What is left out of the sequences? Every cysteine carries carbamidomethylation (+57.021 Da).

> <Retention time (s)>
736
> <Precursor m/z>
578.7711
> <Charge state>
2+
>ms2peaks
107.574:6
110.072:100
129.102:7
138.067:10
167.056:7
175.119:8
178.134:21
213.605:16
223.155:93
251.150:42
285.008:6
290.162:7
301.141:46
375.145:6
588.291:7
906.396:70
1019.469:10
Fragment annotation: imm(H) 110.07; y1 175.12; a2 223.16; b2 251.15; y3-NH3 375.15; y5 588.29; y8 906.40; y9 1019.47
Ranking:
* HITGCPVCGR (90%)
Modifications: only the fixed ones
Molecular formula: C46H77N17O14S2
Theoretical neutral mass: 1155.5277 Da
Mass error: -0.1 ppm
Explained intensity: 73%
Cleavages seen: 4 of 9
Residues whose order the peaks leave open: T3-C5, P6-G9

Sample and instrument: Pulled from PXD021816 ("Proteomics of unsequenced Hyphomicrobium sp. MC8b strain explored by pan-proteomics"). Biological source: Hyphomicrobium sp. MC8b. Experimental condition: strain: MC8b; material: cells; medium: mineral minimal medium; time: exponential phase; genome: PRJEB40967. For digestion, trypsin was used. Measured on Q Exactive HF.